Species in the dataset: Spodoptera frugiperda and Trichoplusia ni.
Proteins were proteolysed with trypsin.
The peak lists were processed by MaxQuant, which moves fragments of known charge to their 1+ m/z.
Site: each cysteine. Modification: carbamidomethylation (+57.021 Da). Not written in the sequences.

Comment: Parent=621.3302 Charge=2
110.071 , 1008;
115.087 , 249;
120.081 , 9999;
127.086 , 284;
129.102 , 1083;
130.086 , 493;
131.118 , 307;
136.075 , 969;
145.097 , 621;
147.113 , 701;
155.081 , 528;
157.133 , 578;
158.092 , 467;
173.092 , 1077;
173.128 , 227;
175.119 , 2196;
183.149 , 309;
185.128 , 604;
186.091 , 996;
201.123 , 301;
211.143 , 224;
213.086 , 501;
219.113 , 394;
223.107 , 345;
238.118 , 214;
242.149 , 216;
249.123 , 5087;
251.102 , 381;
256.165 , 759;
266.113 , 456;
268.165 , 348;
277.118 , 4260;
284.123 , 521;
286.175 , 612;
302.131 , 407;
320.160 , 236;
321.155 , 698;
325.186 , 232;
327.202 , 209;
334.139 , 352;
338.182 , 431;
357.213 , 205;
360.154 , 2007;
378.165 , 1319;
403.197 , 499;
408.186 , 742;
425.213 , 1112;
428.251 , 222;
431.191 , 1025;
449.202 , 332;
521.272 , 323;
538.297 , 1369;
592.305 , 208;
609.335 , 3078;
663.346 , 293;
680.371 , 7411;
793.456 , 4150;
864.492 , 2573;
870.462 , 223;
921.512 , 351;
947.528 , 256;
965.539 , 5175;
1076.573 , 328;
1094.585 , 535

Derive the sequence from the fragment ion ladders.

The 2+ precursor at m/z 621.3302 corresponds to a neutral mass of 1240.646 Da.

Beginning at water plus a proton (19.018), read the y ions from the C-terminus:
y1 175.119: +156.101 = R
y2 338.182: +163.063 = Y
y3 425.213: +87.031 = S
y4 538.297: +113.084 = L/I
y5 609.335: +71.038 = A
y6 680.371: +71.036 = A
y7 793.456: +113.085 = L/I
y8 864.492: +71.036 = A
y9 965.539: +101.047 = T
y10 1094.585: +129.046 = E
What remains between the final y ion and the whole peptide (MH+)? 147.07 = F

Here is the b series, read from the N-terminus and starting from a proton (1.007):
b2 277.118: +276.111 = a gap that could be E + F
b3 378.165: +101.047 = T
b4 449.202: +71.037 = A

Record: peptide FETAIAALSYR, matched; mass 1240.645 Da, calculated. Caveat: nothing in these steps tells L from I.

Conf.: 99%
Annotated peaks:
mz,ion
120.081,immonium F
136.075,immonium Y
145.097,int. TA-28
155.081,int. TA-18
157.133,int. AI-28
158.092,y1-17
173.092,int. TA
173.128,int. LS-28
175.119,y1
185.128,int. AI
201.123,int. LS
223.107,int. SY-28
249.123,a2
251.102,int. SY
256.165,int. AIA
268.165,int. TAI-18
277.118,b2
286.175,int. TAI
321.155,y2-17
327.202,int. AIAA
338.182,y2
357.213,int. TAIA
360.154,b3-18
378.165,b3
408.186,y3-17
425.213,y3
431.191,b4-18
449.202,b4
521.272,y4-17
538.297,y4
592.305,y5-17
609.335,y5
663.346,y6-17
680.371,y6
793.456,y7
864.492,y8
947.528,y9-18
965.539,y9
1076.573,y10-18
1094.585,y10